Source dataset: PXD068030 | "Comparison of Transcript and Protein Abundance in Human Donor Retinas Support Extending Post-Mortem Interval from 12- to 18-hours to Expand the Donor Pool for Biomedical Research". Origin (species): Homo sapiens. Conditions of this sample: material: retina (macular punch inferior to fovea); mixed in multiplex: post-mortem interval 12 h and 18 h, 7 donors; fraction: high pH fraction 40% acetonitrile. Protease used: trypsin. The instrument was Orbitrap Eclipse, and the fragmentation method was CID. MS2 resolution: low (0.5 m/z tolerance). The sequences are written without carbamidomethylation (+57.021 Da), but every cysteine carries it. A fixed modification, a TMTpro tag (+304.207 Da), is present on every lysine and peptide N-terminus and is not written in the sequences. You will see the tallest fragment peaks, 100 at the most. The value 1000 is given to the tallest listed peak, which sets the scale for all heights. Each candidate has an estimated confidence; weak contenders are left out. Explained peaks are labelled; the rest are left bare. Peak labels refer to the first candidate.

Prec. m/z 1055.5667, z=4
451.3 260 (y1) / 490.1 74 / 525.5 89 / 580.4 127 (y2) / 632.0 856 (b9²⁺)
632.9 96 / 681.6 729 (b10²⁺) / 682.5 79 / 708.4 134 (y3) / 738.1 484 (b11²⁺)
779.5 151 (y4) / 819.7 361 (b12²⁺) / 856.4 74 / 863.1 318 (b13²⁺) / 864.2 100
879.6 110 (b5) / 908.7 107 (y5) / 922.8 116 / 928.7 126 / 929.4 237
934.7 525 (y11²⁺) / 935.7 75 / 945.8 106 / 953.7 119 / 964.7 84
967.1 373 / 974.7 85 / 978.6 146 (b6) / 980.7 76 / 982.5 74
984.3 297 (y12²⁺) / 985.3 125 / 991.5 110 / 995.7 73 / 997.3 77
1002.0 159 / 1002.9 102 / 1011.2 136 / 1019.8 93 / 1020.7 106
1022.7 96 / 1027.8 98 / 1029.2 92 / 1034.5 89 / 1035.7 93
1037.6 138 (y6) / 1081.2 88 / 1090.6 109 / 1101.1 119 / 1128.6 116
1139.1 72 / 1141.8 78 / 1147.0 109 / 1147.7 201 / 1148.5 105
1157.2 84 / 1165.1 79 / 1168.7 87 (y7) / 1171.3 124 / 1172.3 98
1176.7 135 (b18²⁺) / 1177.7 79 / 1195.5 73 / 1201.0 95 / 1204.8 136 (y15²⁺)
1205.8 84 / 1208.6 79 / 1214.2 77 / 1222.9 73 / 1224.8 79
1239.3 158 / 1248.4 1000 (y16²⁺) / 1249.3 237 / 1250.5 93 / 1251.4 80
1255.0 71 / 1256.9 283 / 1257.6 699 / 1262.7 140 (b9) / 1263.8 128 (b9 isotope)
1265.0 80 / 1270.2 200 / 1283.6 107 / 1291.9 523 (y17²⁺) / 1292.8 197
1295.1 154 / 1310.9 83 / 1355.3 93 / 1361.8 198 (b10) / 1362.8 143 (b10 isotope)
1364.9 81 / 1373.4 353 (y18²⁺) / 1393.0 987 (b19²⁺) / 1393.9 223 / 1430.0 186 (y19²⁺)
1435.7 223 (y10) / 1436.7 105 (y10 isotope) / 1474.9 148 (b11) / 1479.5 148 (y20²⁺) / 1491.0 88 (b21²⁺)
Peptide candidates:
* AFVEQVANVVLYSSDYYVKPVAMEEAQEK (99%)
PTMs: only the fixed ones | Monoisotopic mass: 4218.2380 Da | Error: -0.1 ppm | Cleavages seen: 19 of 28 | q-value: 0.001